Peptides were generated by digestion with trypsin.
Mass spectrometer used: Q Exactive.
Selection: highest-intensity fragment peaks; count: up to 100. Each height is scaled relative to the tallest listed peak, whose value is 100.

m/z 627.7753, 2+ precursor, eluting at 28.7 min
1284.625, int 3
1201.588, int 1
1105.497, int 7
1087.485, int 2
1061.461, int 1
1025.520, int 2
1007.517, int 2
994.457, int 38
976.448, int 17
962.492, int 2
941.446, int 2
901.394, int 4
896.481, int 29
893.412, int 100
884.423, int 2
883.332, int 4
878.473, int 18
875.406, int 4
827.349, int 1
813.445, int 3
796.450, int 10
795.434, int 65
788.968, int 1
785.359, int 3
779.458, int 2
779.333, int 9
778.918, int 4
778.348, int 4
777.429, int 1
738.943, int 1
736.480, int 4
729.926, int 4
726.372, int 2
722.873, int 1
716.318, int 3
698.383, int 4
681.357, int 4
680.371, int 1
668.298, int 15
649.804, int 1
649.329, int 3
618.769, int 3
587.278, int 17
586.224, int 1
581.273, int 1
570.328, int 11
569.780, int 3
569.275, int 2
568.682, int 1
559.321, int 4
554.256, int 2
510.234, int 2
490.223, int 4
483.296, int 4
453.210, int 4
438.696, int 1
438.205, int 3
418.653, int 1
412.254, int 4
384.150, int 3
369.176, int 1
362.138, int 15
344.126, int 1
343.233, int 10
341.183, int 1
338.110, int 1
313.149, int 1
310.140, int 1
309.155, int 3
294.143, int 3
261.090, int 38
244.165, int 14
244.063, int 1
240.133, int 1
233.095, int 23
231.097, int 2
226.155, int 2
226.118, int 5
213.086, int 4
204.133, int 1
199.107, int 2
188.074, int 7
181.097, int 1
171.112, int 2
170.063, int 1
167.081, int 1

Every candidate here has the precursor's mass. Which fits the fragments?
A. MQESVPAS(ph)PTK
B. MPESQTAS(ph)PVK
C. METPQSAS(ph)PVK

C = METPQSAS(ph)PVK. The b and y ions that match come to 0 for A, 3 for B and 8 for C.

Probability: 90%
Competing matches: METPQSAS(ph)VPK [5%]
Peak assignments for the leading candidate: 171.112 internal TP-CO; 181.097 internal TP-H2O; 199.107 internal TP; 213.086 internal ET-H2O; 226.118 internal PQ; 231.097 internal ET; 233.095 a2; 261.090 b2; 313.149 internal PQS; 343.233 y3; 344.126 b3-H2O; 362.138 b3; 412.254 y4-H3PO4; 438.205 y8-H2O²⁺; 438.696 y8-NH3²⁺; 483.296 y5-H3PO4; 510.234 y4; 570.328 y6-H3PO4; 581.273 y5; 618.769 parent-H2O²⁺; 668.298 y6; 698.383 y7-H3PO4; 778.348 y7-H2O; 779.333 y7-NH3; 795.434 y8-H3PO4; 875.406 y8-H2O; 893.412 y8; 896.481 y9-H3PO4; 976.448 y9-H2O; 994.457 y9; 1025.520 y10-H3PO4; 1105.497 y10-H2O